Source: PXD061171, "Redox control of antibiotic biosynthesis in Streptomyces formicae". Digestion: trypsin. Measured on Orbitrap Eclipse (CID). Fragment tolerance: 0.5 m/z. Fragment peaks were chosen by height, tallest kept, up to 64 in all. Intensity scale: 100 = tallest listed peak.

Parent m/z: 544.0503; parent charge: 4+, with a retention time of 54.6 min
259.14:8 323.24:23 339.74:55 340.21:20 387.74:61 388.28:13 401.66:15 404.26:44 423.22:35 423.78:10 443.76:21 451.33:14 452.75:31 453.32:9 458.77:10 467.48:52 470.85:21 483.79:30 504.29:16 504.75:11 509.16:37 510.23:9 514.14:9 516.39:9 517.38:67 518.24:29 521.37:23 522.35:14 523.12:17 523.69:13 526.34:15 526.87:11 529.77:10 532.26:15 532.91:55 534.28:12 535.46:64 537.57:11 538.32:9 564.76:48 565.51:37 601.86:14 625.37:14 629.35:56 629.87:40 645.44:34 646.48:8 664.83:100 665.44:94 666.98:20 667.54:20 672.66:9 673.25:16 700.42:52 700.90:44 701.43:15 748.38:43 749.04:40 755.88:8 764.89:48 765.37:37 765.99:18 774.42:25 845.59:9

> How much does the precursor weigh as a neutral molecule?
Neutral mass = 4 × (m/z − 1.00728) = 2172.172 Da.

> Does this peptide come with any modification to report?
Yes. What should be reported: a TMTpro tag on the N-terminus.

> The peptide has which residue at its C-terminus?
R, that is, arginine.

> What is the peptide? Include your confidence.
1. [TMTpro]-VLQEAAESHPELRPHR - 0.99

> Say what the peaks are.
404.26 [b1], 467.48 [y12^3], 517.38 [b2], 518.24 [b2 13C], 521.37 [y8^2], 564.76 [y9^2], 629.35 [y10^2], 645.44 [b3], 646.48 [b3 13C], 664.83 [y11^2], 700.42 [y12^2], 748.38 [b11^2], 764.89 [y13^2], 774.42 [b4], 845.59 [b5]

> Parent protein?
Aminopeptidase N (KY5_2765, A0A291Q8I6), residues 477 to 492.

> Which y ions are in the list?
y8, y9, y10, y11, y12 and y13.

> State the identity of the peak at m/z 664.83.
m/z 664.83: y11^2, the last 11 residues (AESHPELRPHR), charge 2+.